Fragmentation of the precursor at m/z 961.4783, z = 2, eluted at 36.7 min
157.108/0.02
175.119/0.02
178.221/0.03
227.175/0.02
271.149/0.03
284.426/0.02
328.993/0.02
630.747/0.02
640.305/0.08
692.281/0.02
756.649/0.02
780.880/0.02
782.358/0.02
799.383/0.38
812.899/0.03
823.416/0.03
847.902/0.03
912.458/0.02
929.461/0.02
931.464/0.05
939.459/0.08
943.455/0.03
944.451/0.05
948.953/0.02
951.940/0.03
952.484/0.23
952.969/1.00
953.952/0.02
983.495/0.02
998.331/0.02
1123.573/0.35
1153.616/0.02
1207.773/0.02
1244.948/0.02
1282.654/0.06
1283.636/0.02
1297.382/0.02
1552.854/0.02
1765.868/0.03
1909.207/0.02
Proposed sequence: RNHYLDLAGIENYTSR - high, 99%
Mass error: -1.1 ppm | Bonds covered: 8 of 15
Ions assigned:
ion	m/z
y1	175.119
y5	640.305
y8	939.459
y10	1123.573
y15	1765.868
b2	271.149
b6	799.383
b7	912.458
b8	983.495
b10	1153.616
b11	1282.654
y1-H2O	157.108
b6-NH3	782.358
p-H2O++	952.484
p-NH3++	952.969

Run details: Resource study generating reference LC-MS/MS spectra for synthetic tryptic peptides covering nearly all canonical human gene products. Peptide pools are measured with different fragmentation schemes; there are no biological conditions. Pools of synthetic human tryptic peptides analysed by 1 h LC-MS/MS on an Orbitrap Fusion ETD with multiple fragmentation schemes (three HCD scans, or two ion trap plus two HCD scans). Recorded for this sample: run type: standard. Which fragmentation method? HCD. Material: synthetic peptides.